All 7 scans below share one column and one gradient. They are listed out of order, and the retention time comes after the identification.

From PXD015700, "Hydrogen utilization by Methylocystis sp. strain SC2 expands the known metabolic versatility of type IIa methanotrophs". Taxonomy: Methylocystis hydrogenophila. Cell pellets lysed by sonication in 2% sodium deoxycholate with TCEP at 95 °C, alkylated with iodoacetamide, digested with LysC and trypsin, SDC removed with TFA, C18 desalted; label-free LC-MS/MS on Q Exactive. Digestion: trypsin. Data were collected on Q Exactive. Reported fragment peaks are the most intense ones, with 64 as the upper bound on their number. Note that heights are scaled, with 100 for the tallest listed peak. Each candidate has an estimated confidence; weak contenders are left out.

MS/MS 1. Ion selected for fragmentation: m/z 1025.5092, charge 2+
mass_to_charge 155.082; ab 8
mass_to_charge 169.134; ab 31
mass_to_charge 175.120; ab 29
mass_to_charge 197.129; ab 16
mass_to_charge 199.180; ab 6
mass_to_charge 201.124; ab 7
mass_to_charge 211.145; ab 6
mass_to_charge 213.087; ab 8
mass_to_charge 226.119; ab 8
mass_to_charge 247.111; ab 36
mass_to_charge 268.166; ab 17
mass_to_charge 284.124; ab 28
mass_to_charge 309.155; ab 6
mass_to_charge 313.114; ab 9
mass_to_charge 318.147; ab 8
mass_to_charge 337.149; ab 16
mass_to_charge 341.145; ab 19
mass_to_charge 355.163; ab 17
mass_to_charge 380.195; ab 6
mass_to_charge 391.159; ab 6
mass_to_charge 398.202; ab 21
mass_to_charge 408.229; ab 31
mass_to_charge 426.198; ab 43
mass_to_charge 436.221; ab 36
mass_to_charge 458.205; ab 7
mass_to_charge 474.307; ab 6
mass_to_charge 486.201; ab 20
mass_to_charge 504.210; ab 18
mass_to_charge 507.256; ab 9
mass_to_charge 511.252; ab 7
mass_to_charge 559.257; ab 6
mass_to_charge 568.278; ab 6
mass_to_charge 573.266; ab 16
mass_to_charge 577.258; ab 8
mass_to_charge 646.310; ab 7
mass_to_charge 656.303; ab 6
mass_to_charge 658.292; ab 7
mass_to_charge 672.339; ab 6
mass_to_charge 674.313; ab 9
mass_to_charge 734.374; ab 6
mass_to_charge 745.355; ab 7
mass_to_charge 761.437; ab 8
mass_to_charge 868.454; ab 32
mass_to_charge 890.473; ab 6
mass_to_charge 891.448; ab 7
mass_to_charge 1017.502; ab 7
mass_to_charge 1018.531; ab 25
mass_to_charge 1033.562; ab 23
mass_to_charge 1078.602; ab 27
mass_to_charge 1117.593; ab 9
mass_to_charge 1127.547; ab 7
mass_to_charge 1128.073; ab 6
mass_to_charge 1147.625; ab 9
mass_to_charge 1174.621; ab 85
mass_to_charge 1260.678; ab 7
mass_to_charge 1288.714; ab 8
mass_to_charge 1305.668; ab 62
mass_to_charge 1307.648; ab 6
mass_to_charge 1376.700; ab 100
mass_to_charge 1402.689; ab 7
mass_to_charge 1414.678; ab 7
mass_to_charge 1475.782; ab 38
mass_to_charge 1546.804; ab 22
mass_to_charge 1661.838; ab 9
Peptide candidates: {"YGPADAVAMGVQETWTVVR": "almost certain"}
What each peak is: 155.08 [internal GP]; 175.12 [y1]; 201.12 [internal TV]; 226.12 [internal GPA]; 284.12 [internal PAD]; 318.15 [b3]; 341.15 [internal GPAD]; 355.16 [internal PADA]; 474.31 [y4]; 486.20 [b5-H2O]; 504.21 [b5]; 656.30 [b7-H2O]; 674.31 [b7]; 745.36 [b8]; 761.44 [y6]; 890.47 [y7]; 1018.53 [y8]; 1117.59 [y9]; 1174.62 [y10]; 1305.67 [y11]; 1376.70 [y12]; 1475.78 [y13]; 1546.80 [y14]; 1661.84 [y15]
Retention time: 104.2 min

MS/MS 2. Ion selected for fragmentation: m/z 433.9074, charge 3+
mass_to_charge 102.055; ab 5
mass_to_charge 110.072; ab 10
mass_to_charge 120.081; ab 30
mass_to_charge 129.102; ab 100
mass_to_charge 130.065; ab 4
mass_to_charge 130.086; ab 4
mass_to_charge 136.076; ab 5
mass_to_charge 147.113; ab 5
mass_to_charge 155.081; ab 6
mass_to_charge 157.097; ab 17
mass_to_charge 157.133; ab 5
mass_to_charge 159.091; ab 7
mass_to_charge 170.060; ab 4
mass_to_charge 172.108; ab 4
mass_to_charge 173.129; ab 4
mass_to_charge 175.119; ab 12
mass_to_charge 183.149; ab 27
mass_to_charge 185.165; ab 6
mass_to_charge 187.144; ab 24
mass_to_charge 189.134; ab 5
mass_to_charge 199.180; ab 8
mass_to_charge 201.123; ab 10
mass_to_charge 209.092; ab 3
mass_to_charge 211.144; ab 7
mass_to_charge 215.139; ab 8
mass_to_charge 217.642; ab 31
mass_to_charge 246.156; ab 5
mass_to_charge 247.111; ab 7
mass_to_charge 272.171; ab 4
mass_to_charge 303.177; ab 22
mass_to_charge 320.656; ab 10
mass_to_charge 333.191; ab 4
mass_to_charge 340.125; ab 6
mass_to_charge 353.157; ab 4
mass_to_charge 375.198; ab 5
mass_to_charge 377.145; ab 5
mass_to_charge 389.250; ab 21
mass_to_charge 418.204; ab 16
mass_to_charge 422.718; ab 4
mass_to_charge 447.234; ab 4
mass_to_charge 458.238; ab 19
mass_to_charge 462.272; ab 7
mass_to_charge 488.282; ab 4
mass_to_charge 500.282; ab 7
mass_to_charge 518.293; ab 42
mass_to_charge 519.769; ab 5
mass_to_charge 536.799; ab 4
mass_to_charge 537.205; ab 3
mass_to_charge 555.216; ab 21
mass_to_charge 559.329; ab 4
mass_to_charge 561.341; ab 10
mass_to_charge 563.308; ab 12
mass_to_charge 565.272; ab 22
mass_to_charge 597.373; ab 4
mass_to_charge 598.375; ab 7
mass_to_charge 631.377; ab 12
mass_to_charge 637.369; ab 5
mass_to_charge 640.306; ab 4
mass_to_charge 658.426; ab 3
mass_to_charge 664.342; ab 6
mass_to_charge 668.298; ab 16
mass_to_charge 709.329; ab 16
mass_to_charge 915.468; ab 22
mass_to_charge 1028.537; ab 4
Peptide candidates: {"GVPIATPVFDGAR": "almost certain"}
What each peak is: 120.08 [Imm-F]; 129.10 [a2]; 157.10 [b2]; 175.12 [y1]; 183.15 [internal PI-CO]; 211.14 [internal PI]; 246.16 [y2]; 303.18 [y3]; 418.20 [y4]; 422.72 [y8-H2O(2+)]; 458.24 [y9-H2O(2+)]; 563.31 [y11-H2O(2+)]; 565.27 [y5]; 664.34 [y6]; 915.47 [y9-H2O]
Retention time: 58.8 min

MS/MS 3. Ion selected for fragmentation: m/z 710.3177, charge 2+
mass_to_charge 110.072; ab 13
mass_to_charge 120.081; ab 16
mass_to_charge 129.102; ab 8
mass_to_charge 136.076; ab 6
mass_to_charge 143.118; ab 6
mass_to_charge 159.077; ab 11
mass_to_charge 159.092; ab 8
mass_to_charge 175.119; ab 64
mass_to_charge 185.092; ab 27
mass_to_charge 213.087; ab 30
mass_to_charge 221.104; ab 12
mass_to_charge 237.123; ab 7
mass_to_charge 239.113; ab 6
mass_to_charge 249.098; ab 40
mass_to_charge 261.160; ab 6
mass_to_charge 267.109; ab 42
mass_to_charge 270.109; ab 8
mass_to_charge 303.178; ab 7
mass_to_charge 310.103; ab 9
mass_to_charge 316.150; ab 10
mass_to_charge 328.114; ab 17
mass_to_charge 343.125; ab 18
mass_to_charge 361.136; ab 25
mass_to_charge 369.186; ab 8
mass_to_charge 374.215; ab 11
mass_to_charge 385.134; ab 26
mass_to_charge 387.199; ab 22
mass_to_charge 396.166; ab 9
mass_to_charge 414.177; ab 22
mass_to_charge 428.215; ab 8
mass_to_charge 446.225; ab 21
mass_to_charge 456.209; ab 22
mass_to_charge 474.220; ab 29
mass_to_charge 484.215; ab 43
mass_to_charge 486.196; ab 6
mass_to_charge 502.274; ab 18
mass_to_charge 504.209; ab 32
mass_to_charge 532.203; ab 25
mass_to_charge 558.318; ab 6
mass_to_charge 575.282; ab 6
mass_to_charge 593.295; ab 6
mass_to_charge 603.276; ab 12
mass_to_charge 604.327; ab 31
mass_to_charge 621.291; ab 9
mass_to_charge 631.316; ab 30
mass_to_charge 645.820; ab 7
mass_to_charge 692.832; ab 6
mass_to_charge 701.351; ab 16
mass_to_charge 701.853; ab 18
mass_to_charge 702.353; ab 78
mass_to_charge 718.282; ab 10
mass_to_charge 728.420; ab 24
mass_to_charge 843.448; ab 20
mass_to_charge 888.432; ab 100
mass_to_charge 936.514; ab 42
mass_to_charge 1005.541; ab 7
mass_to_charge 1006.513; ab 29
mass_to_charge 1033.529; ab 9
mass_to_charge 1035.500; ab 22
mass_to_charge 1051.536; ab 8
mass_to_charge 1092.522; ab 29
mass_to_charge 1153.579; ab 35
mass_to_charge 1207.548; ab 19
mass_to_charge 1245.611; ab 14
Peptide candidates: {"DPDGFWAEQAQR": "almost certain"}
What each peak is: 120.08 [Imm-F]; 159.09 [Imm-W]; 175.12 [y1]; 185.09 [a2]; 213.09 [b2]; 270.11 [internal PDG]; 303.18 [y2]; 310.10 [b3-H2O]; 328.11 [b3]; 374.22 [y3]; 385.13 [b4]; 502.27 [y4]; 504.21 [a5]; 532.20 [b5]; 631.32 [y5]; 702.35 [y6]; 718.28 [b6]; 888.43 [y7]; 1035.50 [y8]; 1092.52 [y9]; 1207.55 [y10]
Further peaks fit a co-eluting peptide: EHFYDGIVFHR [z=2] - 267.11 [b2]; 414.18 [b3]; 558.32 [y4]; 728.42 [y6]; 843.45 [y7]; 1006.51 [y8]; 1153.58 [y9]
Retention time: 57.1 min

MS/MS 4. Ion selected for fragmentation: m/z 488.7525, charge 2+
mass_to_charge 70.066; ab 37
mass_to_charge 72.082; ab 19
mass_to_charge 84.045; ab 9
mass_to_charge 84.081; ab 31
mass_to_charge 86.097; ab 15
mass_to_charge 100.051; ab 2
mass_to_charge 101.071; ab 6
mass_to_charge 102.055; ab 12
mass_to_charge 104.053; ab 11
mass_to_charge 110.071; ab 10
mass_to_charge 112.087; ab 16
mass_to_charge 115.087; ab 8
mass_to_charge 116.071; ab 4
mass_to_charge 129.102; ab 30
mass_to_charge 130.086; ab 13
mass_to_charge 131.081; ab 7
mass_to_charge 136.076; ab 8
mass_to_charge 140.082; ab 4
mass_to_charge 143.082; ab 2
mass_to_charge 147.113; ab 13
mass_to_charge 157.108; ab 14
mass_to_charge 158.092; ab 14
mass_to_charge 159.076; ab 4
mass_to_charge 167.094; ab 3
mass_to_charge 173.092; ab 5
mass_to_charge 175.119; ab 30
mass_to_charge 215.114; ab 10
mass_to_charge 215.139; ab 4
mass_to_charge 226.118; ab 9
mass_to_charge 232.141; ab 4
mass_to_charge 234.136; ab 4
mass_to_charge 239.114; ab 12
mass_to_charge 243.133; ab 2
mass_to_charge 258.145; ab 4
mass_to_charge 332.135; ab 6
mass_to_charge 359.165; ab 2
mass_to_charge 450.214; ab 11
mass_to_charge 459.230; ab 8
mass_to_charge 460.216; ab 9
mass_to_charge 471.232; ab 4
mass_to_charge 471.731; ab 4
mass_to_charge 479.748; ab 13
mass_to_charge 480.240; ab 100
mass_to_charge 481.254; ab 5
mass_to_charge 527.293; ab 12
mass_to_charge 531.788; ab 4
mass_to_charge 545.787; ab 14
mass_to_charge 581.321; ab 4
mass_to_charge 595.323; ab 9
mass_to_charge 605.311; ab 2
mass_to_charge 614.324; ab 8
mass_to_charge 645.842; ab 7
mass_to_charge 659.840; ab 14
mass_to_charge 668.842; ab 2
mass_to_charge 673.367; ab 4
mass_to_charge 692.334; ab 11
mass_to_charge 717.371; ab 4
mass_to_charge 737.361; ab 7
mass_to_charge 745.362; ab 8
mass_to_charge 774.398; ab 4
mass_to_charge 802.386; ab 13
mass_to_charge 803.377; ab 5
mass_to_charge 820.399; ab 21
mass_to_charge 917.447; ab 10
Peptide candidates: {"RQLESMGR": "almost certain"}
What each peak is: 84.05 [Imm-E-H2O]; 86.10 [Imm-L/I]; 101.07 [Imm-Q]; 102.06 [Imm-E]; 104.05 [Imm-M]; 112.09 [Imm-R-NH3]; 157.11 [y1-H2O]; 158.09 [y1-NH3]; 175.12 [y1]; 215.11 [y2-NH3]; 215.14 [internal LE-CO]; 232.14 [y2]; 243.13 [internal LE]; 450.21 [y4]; 479.75 [prec-H2O(2+)]; 480.24 [prec-NH3(2+)]; 527.29 [b4]; 614.32 [b5]; 692.33 [y6]; 717.37 [a6]; 745.36 [b6]; 802.39 [b7]; 803.38 [y7-NH3]; 820.40 [y7]
Retention time: 15.5 min

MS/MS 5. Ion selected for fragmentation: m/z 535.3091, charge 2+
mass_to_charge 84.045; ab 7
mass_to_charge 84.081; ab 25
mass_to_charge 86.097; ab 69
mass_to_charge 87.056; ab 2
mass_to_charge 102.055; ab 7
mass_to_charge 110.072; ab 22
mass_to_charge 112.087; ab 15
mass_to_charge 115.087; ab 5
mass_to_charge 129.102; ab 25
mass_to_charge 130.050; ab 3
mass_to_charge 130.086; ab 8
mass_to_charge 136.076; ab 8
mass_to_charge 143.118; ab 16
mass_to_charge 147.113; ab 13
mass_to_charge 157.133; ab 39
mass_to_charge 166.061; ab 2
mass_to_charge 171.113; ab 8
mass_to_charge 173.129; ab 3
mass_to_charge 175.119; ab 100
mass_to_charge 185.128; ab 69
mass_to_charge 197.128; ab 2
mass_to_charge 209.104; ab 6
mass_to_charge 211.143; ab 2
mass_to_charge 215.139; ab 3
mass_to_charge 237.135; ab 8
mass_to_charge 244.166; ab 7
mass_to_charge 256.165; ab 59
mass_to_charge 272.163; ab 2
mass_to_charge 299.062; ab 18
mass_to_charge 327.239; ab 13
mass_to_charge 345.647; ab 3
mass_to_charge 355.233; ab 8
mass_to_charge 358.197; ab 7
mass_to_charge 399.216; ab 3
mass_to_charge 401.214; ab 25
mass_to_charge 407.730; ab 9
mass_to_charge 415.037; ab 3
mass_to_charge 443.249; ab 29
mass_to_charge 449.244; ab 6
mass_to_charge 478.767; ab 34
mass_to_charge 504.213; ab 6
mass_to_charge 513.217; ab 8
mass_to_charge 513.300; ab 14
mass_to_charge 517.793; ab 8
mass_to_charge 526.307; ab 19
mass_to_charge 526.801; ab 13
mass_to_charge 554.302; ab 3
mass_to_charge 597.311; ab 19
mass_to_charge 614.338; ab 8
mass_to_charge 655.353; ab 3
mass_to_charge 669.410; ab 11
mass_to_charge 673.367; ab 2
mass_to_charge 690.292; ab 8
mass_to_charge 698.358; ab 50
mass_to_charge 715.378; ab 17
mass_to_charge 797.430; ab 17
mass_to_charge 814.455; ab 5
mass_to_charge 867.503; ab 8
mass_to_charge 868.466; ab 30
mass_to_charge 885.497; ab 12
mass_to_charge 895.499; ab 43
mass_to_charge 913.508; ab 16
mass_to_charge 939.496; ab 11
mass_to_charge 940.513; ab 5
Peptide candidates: {"LAAVTGRPER": "almost certain"}
What each peak is: 84.05 [Imm-E-H2O]; 86.10 [Imm-L/I]; 102.06 [Imm-E]; 112.09 [Imm-R-NH3]; 143.12 [internal AV-CO]; 157.13 [a2]; 171.11 [internal AV]; 175.12 [y1]; 185.13 [b2]; 256.17 [b3]; 272.16 [internal AVT]; 327.24 [a4]; 355.23 [b4]; 358.20 [y6(2+)]; 399.22 [y7-NH3(2+)]; 401.21 [y3]; 407.73 [y7(2+)]; 443.25 [y8(2+)]; 478.77 [y9(2+)]; 513.30 [b6]; 526.31 [prec-H2O(2+)]; 526.80 [prec-NH3(2+)]; 597.31 [y5-NH3]; 614.34 [y5]; 669.41 [b7]; 698.36 [y6-NH3]; 715.38 [y6]; 797.43 [y7-NH3]; 814.46 [y7]; 867.50 [a9]; 868.47 [y8-NH3]; 885.50 [y8]; 895.50 [b9]; 939.50 [y9-NH3]
Retention time: 18.9 min

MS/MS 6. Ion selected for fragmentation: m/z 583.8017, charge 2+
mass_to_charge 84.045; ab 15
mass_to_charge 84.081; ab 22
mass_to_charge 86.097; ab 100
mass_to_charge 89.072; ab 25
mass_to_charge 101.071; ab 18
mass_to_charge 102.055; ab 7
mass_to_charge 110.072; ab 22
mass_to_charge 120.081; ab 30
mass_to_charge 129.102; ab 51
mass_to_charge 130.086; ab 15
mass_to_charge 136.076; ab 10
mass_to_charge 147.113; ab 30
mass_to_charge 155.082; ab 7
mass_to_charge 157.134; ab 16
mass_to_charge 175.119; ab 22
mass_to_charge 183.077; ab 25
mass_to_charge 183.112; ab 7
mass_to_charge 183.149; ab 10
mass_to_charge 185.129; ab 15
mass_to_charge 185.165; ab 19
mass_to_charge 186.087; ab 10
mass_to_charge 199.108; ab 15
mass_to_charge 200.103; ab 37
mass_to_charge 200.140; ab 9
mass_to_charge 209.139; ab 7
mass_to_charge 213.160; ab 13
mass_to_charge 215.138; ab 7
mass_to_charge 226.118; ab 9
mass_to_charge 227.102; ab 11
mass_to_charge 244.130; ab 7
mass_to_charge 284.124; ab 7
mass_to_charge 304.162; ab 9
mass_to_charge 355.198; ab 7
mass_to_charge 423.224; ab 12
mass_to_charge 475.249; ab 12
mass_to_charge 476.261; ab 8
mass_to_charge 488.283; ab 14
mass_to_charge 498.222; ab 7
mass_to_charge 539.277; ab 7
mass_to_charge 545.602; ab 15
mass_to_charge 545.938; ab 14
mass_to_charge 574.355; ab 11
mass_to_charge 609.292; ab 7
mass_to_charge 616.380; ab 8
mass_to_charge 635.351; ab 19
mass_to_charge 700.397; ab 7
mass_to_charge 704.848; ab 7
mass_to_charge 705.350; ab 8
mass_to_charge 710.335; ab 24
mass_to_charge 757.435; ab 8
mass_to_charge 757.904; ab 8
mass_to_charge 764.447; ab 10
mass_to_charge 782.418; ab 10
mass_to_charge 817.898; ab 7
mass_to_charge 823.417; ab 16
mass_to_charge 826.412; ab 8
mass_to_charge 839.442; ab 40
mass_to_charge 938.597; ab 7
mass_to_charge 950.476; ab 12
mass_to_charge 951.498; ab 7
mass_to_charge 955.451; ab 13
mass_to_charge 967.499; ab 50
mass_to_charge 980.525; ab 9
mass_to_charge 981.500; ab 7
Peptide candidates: {"AQQGFFAIER": "almost certain"}
What each peak is: 84.05 [Imm-E-H2O]; 86.10 [Imm-L/I]; 101.07 [Imm-Q]; 102.06 [Imm-E]; 120.08 [Imm-F]; 175.12 [y1]; 183.08 [b2-NH3]; 200.10 [b2]; 304.16 [y2]; 475.25 [y8-H2O(2+)]; 488.28 [y4]; 539.28 [y9-H2O(2+)]; 635.35 [y5]; 782.42 [y6]; 839.44 [y7]; 950.48 [y8-NH3]; 967.50 [y8]
Retention time: 63.7 min

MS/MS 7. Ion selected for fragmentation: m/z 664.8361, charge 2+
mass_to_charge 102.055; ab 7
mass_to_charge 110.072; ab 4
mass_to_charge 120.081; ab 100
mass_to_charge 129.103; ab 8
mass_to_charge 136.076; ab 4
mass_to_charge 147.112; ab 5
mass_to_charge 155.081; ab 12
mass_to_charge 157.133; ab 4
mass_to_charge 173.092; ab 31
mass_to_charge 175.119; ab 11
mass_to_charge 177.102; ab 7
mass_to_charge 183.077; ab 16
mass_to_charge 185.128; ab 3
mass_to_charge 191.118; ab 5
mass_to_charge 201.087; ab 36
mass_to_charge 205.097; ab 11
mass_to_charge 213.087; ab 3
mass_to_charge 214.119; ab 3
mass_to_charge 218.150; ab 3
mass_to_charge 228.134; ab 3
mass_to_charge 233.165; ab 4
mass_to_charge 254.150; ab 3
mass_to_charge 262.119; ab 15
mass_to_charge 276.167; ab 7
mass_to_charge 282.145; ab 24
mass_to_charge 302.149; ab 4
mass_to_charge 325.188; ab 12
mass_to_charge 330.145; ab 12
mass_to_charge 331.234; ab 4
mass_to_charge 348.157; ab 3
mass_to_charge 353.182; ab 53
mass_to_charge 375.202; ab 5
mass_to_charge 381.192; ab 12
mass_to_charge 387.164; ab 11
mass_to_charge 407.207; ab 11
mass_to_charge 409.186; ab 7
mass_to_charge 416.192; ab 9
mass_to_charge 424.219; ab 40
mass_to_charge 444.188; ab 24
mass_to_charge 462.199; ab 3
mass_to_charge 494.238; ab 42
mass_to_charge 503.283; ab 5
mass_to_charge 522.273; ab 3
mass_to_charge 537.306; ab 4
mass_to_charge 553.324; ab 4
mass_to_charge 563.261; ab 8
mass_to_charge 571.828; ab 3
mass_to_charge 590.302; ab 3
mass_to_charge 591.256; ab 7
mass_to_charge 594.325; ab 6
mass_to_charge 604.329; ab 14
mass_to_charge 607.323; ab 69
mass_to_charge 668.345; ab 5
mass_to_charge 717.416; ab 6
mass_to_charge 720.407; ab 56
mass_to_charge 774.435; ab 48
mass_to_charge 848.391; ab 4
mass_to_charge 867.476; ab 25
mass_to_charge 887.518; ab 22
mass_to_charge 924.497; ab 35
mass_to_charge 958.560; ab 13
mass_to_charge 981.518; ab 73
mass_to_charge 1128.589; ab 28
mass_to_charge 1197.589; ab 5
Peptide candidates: {"EAFGGFILSMTR": "almost certain"}
What each peak is: 102.06 [a1]; 120.08 [Imm-F]; 173.09 [a2]; 175.12 [y1]; 177.10 [internal FG-CO]; 183.08 [b2-H2O]; 201.09 [b2]; 205.10 [internal FG]; 262.12 [internal FGG]; 276.17 [y2]; 330.15 [b3-H2O]; 348.16 [b3]; 375.20 [internal GGFI]; 387.16 [b4-H2O]; 407.21 [y3]; 409.19 [internal FGGF]; 444.19 [b5-H2O]; 462.20 [b5]; 494.24 [y4]; 590.30 [y5-NH3]; 591.26 [b6-H2O]; 607.32 [y5]; 720.41 [y6]; 867.48 [y7]; 924.50 [y8]; 981.52 [y9]; 1128.59 [y10]
Retention time: 98.6 min